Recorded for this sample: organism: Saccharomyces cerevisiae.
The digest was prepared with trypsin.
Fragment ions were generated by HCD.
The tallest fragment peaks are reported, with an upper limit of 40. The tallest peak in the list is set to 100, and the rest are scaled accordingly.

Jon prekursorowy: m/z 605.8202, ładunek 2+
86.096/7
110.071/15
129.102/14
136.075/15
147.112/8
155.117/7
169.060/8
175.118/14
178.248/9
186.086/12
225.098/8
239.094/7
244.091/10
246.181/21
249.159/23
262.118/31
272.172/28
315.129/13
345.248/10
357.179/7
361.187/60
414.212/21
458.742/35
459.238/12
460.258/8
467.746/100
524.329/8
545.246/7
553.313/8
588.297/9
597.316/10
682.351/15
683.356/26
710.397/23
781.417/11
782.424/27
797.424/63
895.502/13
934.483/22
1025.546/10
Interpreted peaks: y1 +R (175.118); y4 +VLH (524.329); y6 +AD (710.397); y7 +S (797.424); y8 +H (934.483); y8²⁺ (467.746); b3 +YIH (414.212); y8-H2O²⁺ (458.742); a2 (249.159); int HS (225.098); Imm-L/I (86.096); Imm-H (110.071); Imm-Y (136.075)
Rank 1: YIHSADVLHR
Estimated confidence: 99%
Mods: none
Calculated monoisotopic mass: 1209.6255 Da
Mass error: +0.3 ppm
Intensity explained: 47%
Bond coverage: 5 of 9
Measured neutral mass: 1209.626 Da
Residues the ladder does not order: Y1-I2, A5-D6, V7-H9